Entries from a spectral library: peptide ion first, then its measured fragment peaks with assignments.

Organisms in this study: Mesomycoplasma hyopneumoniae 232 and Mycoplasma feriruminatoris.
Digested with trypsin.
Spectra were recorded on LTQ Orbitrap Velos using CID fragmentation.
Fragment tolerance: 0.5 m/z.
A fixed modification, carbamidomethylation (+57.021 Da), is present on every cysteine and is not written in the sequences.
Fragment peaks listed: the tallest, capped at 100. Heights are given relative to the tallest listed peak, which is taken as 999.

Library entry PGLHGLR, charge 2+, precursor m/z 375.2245
(120.04 63);
(127.11 40) <a2>;
(129.09 88);
(130.09 54);
(147.06 94);
(155.04 152) <b2>;
(159.04 40);
(175.10 95) <y1>;
(178.13 61);
(185.16 266);
(187.15 42);
(195.04 186);
(207.08 68);
(213.09 323);
(218.15 41);
(229.26 39);
(233.14 59);
(235.12 61);
(240.05 45);
(241.74 167) <y4++>;
(244.15 44);
(247.14 38);
(249.06 41);
(250.15 35);
(257.61 173);
(260.08 118);
(261.14 58);
(268.05 82) <b3>;
(269.16 68);
(271.12 93) <y2-NH3>;
(272.18 48);
(274.08 42);
(278.13 47);
(280.50 90);
(287.87 82);
(290.09 41);
(294.23 36);
(298.22 81) <y5++>;
(303.34 35);
(309.25 76);
(311.22 57);
(317.51 48);
(318.18 39);
(319.48 71);
(323.14 51);
(326.82 284) <y6++>;
(329.02 54);
(330.45 53);
(331.27 77);
(334.18 42);
(336.18 34);
(337.84 56);
(338.95 69);
(339.93 59);
(341.07 102);
(342.76 61);
(343.89 37);
(345.17 401) <y3>;
(346.39 124);
(347.22 147);
(348.37 115);
(349.14 80);
(390.19 40);
(405.30 54) <b4>;
(409.21 86);
(438.13 35);
(439.26 46);
(440.33 43);
(444.72 36);
(454.25 44);
(456.31 141);
(457.04 61);
(471.34 105);
(472.37 82);
(482.26 440) <y4>;
(483.22 115) <y4 M+1>;
(489.52 36);
(504.19 77);
(514.29 165);
(515.39 69);
(532.46 70);
(536.24 34);
(537.24 999);
(538.24 220);
(546.30 49);
(547.29 58);
(548.36 42);
(555.27 118);
(556.24 42);
(561.41 79);
(562.37 104);
(575.41 99) <b6>;
(595.42 104) <y5>;
(603.40 102);
(604.49 51);
(634.54 37);
(635.36 70) <y6-NH3>;
(636.31 44);
(652.44 132) <y6>;
(653.33 35) <y6 M+1>
Confidence: 99%

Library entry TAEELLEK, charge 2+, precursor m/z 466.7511
(145.07 126) <a2>;
(147.11 19);
(173.02 169) <b2>;
(174.07 14);
(175.04 18);
(223.14 23);
(240.19 12);
(251.18 52);
(258.07 27) <y2-H2O>;
(259.20 17);
(276.16 50) <y2>;
(284.11 15);
(290.16 20);
(296.22 12);
(302.30 36) <b3>;
(332.95 16);
(336.90 15);
(344.62 13);
(353.26 20);
(354.24 12);
(358.90 63);
(359.87 16);
(360.61 16);
(363.38 13);
(365.23 14);
(371.38 17);
(373.28 21);
(375.29 15);
(380.77 23) <y6++>;
(384.91 17);
(388.31 13);
(389.24 69) <y3>;
(390.41 18) <y3 M+1>;
(392.83 15);
(393.96 12);
(395.19 24);
(402.76 20);
(403.67 18);
(404.80 20);
(405.95 46);
(407.35 21);
(413.17 15);
(414.10 14);
(416.48 50);
(417.42 29);
(418.40 13);
(420.43 33);
(421.37 35);
(422.44 16);
(423.38 13);
(424.31 16);
(425.07 17);
(426.00 16);
(426.77 26);
(429.10 13);
(430.41 39);
(431.16 47) <b4>;
(432.11 55);
(433.00 16);
(433.92 24);
(434.91 39);
(435.76 45);
(436.90 31);
(438.13 39);
(439.29 49);
(440.10 28);
(502.35 72) <y4>;
(503.24 20) <y4 M+1>;
(516.24 14);
(521.34 17);
(526.38 22);
(544.33 28) <b5>;
(546.26 13);
(548.47 13);
(551.42 15);
(554.91 12);
(578.56 14);
(589.34 13);
(592.22 14);
(613.43 18);
(614.43 18);
(616.42 15);
(625.53 17);
(631.42 195) <y5>;
(632.43 61) <y5 M+1>;
(634.45 23);
(639.46 26);
(643.32 15);
(648.49 12);
(657.47 35) <b6>;
(742.50 51) <y6-H2O>;
(743.44 19);
(758.34 13);
(760.43 999) <y6>;
(761.40 330) <y6 M+1>;
(768.47 24) <b7-H2O>;
(785.53 18);
(786.43 37) <b7>;
(831.46 83) <y7>;
(832.59 24) <y7 M+1>
Confidence: 99%

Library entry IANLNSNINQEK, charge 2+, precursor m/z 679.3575
(200.16 27);
(228.21 31);
(258.16 32) <y2-H2O>;
(276.18 56) <y2>;
(299.23 208) <b3>;
(300.27 28);
(342.30 26);
(367.23 34);
(368.22 31);
(384.29 118) <a4>;
(386.35 24);
(387.24 72) <y3-NH3>;
(396.22 24);
(404.31 47) <y3>;
(412.27 130) <b4>;
(413.21 57);
(464.42 53);
(465.31 38);
(481.33 27);
(483.37 28);
(492.34 40);
(501.22 69) <y4-NH3>;
(509.26 73) <b5-NH3>;
(518.26 529) <y4>;
(519.35 102) <y4 M+1>;
(521.62 25);
(526.37 106) <b5>;
(530.62 39);
(535.47 25);
(550.42 22);
(552.42 27);
(561.11 55);
(568.33 40);
(569.69 47);
(570.43 65);
(578.54 230) <y10-H2O++>;
(579.34 71);
(587.46 249) <y10++>;
(588.48 35);
(595.37 31) <b6-H2O>;
(596.45 124);
(597.41 49);
(598.42 27);
(605.66 66);
(613.56 76);
(614.47 110);
(615.38 196);
(622.70 116);
(623.33 53);
(631.40 200) <y5>;
(632.36 41) <y5 M+1>;
(639.22 26);
(639.98 35);
(644.56 42);
(645.49 35);
(648.16 50);
(653.63 22);
(693.42 49);
(710.16 78);
(711.33 27);
(727.45 42);
(728.54 33);
(745.43 321) <y6>;
(746.44 92) <y6 M+1>;
(789.50 28);
(805.48 23);
(806.46 75);
(807.50 33);
(815.40 50) <y7-NH3>;
(823.49 140) <b8-NH3>;
(824.50 50) <b8-NH3 M+1>;
(832.44 658) <y7>;
(833.47 225) <y7 M+1>;
(840.55 102) <b8>;
(841.50 45) <b8 M+1>;
(848.57 23);
(928.50 87) <y8-H2O>;
(929.49 192) <y8-NH3>;
(930.38 51) <y8-NH3 M+1>;
(937.53 36) <b9-NH3>;
(946.46 999) <y8>;
(947.46 312) <y8 M+1>;
(954.59 29) <b9>;
(1042.58 46) <y9-NH3>;
(1043.59 27) <y9-NH3 M+1>;
(1059.57 182) <y9>;
(1060.60 80) <y9 M+1>;
(1065.65 53) <b10-NH3>;
(1082.64 50) <b10>;
(1083.62 32) <b10 M+1>;
(1156.65 76) <y10-NH3>;
(1173.71 138) <y10>;
(1174.64 63) <y10 M+1>;
(1194.67 50) <b11-NH3>;
(1211.76 30) <b11>;
(1212.64 43);
(1244.91 22);
(1245.79 21);
(1255.60 59);
(1256.62 29)
Confidence: 99%

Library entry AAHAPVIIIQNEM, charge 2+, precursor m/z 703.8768
(226.02 39);
(242.13 29);
(244.02 50);
(261.06 35) <y2-H2O>;
(280.04 31) <b3>;
(310.18 25);
(338.10 34);
(351.14 92) <b4>;
(354.21 27);
(355.09 80);
(356.20 37);
(357.12 31);
(372.18 55);
(375.09 34) <y3-H2O>;
(376.14 25);
(393.10 154) <y3>;
(468.25 43);
(469.22 30);
(485.11 180);
(486.20 97);
(487.20 30);
(502.29 26);
(503.15 173) <y4-H2O>;
(504.15 78);
(507.51 27);
(508.45 71);
(516.31 78);
(521.20 228) <y4>;
(522.19 35) <y4 M+1>;
(523.32 34);
(531.01 32);
(547.29 176) <b6>;
(548.38 26) <b6 M+1>;
(558.57 106);
(559.41 26);
(564.04 75);
(565.04 162) <b11++>;
(572.93 280);
(579.98 30);
(581.37 44);
(582.42 68);
(589.08 29);
(597.17 29);
(598.40 107);
(599.27 47);
(606.69 29);
(607.37 26);
(612.06 29);
(615.47 124);
(616.36 46);
(617.25 127) <y5-NH3>;
(618.23 25) <y5-NH3 M+1>;
(620.62 74);
(621.45 29);
(624.63 68);
(625.38 65);
(629.47 789) <b12++>;
(630.44 42);
(631.32 30);
(632.42 41);
(634.24 406) <y5>;
(635.31 83) <y5 M+1>;
(638.57 74);
(639.51 33);
(646.54 42);
(648.57 38);
(658.40 25);
(659.53 51);
(660.37 434) <b7>;
(661.37 115) <b7 M+1>;
(665.63 26);
(671.51 43);
(672.49 38);
(673.54 31);
(676.45 26);
(711.44 26);
(717.42 29);
(730.37 46) <y6-NH3>;
(745.55 58);
(746.56 27);
(747.36 128) <y6>;
(748.39 31) <y6 M+1>;
(773.45 999) <b8>;
(774.44 276) <b8 M+1>;
(794.84 26);
(795.46 37);
(808.52 54);
(809.52 37);
(858.62 38);
(860.41 145) <y7>;
(861.42 45) <y7 M+1>;
(886.54 739) <b9>;
(887.51 278) <b9 M+1>;
(903.52 28);
(907.49 50);
(1014.58 330) <b10>;
(1015.64 142) <b10 M+1>;
(1128.60 103) <b11>;
(1129.70 56) <b11 M+1>;
(1144.50 50)
Confidence: 99%